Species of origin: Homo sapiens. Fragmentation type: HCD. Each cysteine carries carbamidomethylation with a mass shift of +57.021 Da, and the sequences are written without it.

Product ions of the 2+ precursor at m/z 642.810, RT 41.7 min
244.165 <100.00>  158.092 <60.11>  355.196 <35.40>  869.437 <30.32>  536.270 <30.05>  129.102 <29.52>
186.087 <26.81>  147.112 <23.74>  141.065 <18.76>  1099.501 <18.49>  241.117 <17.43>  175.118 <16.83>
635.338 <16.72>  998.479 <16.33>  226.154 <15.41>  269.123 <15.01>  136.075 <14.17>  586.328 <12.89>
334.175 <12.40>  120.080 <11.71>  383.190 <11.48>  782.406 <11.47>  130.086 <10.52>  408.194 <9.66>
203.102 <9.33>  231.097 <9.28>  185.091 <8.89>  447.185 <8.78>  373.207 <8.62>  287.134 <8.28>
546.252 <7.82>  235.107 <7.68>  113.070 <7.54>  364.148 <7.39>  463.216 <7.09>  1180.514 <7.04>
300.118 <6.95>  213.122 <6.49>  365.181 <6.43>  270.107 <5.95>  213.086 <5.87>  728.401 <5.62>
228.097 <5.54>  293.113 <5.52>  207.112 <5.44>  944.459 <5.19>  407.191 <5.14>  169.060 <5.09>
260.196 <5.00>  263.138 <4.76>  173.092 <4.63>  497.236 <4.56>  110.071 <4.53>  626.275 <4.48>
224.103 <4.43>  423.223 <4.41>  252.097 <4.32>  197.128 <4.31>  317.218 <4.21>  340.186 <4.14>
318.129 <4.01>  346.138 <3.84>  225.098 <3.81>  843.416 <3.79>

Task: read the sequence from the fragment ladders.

Precursor at m/z 642.810 and 2+, hence neutral mass 1283.605 Da.

y series, read from the C-terminus, starting from water plus a proton (19.018):
y1 147.112: +128.094 = K
y2 244.165: +97.053 = P
y3 373.207: +129.042 = E
y4 536.270: +163.063 = Y
y5 635.338: +99.068 = V
y6 782.406: +147.068 = F
y7 869.437: +87.031 = S
y8 998.479: +129.042 = E
Whole peptide (MH+) minus the last y ion: 286.13 = a gap, left open

Here is the b series, read from the N-terminus and starting from a proton (1.007):
b2 186.087: +185.080 = perhaps A + N, or G + Q (order unknown)
b3 287.134: +101.047 = T

So far the sequence reads <185.080>TESFVYEPK, with masses in place of the unread parts.

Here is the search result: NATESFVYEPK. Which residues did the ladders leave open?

185.080: NA, 185.080 by calculation
Whole peptide: calculated 1283.603 Da, measured 1283.605.

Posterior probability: 0.99
Peak labels: [(120.080, "imm(F)"), (129.102, "y1-18"), (130.086, "y1-17"), (136.075, "imm(Y)"), (147.112, "y1"), (158.092, "a2"), (169.060, "b2-17"), (173.092, "int. AT"), (186.087, "b2"), (203.102, "int. TE-28"), (207.112, "int. SF-28"), (213.086, "int. TE-18"), (226.154, "y2-18"), (231.097, "int. TE"), (235.107, "int. SF"), (244.165, "y2"), (263.138, "int. VY"), (269.123, "b3-18"), (270.107, "b3-17"), (287.134, "b3"), (293.113, "int. YE"), (300.118, "int. TES-18"), (318.129, "int. TES"), (334.175, "int. SFV"), (346.138, "int. ESF-18"), (355.196, "y3-18"), (364.148, "int. ESF"), (373.207, "y3"), (383.190, "y6-17^2"), (463.216, "int. ESFV"), (497.236, "int. SFVY"), (536.270, "y4"), (635.338, "y5"), (782.406, "y6"), (869.437, "y7"), (998.479, "y8")]